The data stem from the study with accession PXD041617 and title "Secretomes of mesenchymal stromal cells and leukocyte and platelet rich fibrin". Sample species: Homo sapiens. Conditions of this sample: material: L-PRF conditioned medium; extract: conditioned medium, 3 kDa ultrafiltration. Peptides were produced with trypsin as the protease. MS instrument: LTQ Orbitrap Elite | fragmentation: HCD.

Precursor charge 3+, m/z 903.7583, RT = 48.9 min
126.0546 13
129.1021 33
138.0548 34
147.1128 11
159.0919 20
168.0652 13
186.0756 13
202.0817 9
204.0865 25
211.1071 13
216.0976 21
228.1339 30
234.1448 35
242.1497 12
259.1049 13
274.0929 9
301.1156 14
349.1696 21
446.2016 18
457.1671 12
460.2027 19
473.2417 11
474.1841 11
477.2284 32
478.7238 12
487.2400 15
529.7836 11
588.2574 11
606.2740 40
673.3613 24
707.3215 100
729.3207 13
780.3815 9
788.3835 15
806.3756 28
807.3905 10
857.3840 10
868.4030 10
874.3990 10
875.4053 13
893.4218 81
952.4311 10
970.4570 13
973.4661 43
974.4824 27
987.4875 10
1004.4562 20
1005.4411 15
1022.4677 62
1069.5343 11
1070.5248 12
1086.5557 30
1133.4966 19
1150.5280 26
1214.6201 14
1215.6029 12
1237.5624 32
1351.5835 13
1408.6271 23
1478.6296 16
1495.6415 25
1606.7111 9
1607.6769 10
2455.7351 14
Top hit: VQW(diox)KVDNALQSGNSQESVTEQDSK
Confidence: 90%
Calculated mass: 2708.2525 Da | Bond coverage: 20 of 23 | Precursor neutral mass: 2708.253 Da
Interpreted peaks:
126.0546 13 unassigned
129.1021 33 y1-H2O
138.0548 34 unassigned
147.1128 11 y1
159.0919 20 imm(W)
168.0652 13 unassigned
186.0756 13 unassigned
202.0817 9 int. NS
204.0865 25 unassigned
211.1071 13 b2-NH3
216.0976 21 int. QS
228.1339 30 b2
234.1448 35 y2
242.1497 12 int. LQ
259.1049 13 int. SGN
274.0929 9 unassigned
301.1156 14 int. DNA
349.1696 21 y3
446.2016 18 b3
457.1671 12 unassigned
460.2027 19 y4-NH3
473.2417 11 unassigned
474.1841 11 int. TEQD
477.2284 32 y4
478.7238 12 b8-NH3++
487.2400 15 b8++
529.7836 11 unassigned
588.2574 11 y5-H2O
606.2740 40 y5
673.3613 24 b5
707.3215 100 y6
729.3207 13 unassigned
780.3815 9 b14++
788.3835 15 b6
806.3756 28 y7
807.3905 10 unassigned
857.3840 10 unassigned
868.4030 10 unassigned
874.3990 10 unassigned
875.4053 13 y8-H2O
893.4218 81 y8
952.4311 10 b17++
970.4570 13 unassigned
973.4661 43 b8
974.4824 27 unassigned
987.4875 10 unassigned
1004.4562 20 y9-H2O
1005.4411 15 y9-NH3
1022.4677 62 y9
1069.5343 11 b9-NH3
1070.5248 12 unassigned
1086.5557 30 b9
1133.4966 19 y10-NH3
1150.5280 26 y10
1214.6201 14 b10
1215.6029 12 unassigned
1237.5624 32 y11
1351.5835 13 y12
1408.6271 23 y13
1478.6296 16 y14-NH3
1495.6415 25 y14
1606.7111 9 y15-NH3
1607.6769 10 unassigned
2455.7351 14 unassigned